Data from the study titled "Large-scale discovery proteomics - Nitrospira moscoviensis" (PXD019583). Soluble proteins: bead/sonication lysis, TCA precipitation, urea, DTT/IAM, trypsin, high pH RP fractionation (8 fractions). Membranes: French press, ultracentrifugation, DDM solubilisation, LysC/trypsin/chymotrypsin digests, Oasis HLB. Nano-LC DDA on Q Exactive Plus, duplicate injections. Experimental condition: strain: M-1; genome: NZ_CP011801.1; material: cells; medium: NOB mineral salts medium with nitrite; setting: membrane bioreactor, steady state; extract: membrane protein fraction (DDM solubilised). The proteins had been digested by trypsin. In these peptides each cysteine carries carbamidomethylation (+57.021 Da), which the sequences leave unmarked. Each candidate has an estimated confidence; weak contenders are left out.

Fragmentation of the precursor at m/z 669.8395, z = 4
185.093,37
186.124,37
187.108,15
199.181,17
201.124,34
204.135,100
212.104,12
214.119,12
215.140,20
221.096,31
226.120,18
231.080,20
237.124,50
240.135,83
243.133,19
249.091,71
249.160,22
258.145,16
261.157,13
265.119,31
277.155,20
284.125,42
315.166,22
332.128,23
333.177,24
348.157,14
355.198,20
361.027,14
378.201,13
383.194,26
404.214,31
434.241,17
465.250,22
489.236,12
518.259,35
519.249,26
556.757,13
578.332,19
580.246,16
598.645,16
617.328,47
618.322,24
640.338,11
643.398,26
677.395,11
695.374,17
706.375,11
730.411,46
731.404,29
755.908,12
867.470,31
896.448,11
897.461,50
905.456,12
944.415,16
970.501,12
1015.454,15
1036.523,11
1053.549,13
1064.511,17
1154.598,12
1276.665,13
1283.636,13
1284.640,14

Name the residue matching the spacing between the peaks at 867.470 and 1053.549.
Peak-to-peak difference 186.079; matches tryptophan (W), residue mass 186.079.

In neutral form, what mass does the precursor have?
2675.329 Da, found by subtracting 1.00728 from the m/z and multiplying the difference by 4.

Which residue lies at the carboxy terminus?
That is lysine (K).

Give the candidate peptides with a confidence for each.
{"M(ox)TTYLEKPADVKETWHLVNAEGK": "99%"}

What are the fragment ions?
204.135 is y2, 333.177 is y3, 404.214 is y4, 518.259 is y5, 617.328 is y6, 730.411 is y7, 867.470 is y8, 434.241 is y8^2, 1053.549 is y9, 1154.598 is y10, 1283.636 is y11, 706.375 is y12^2, 755.908 is y13^2, 897.461 is y16^2, 598.645 is y16^3, 249.091 is b2, 186.124 is y2-H2O, 187.108 is y2-NH3, 315.166 is y3-H2O, 1036.523 is y9-NH3, 185.093 is b2-CH4SO, 231.080 is b2-H2O, 332.128 is b3-H2O, 221.096 is a2, 214.119 is int VN, 215.140 is int LE-CO, 237.124 is int TY-CO, 240.135 is int EK-H2O, 243.133 is int LE, 249.160 is int YL-CO, 258.145 is int EK, 265.119 is int TY, 277.155 is int YL, 284.125 is int PAD, 355.198 is int EKP, 378.201 is int TYL, 383.194 is int PADV, 1284.640 is y11 M+1

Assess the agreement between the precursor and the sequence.
Compared with the calculated m/z (669.8389), the error amounts to +0.9 ppm.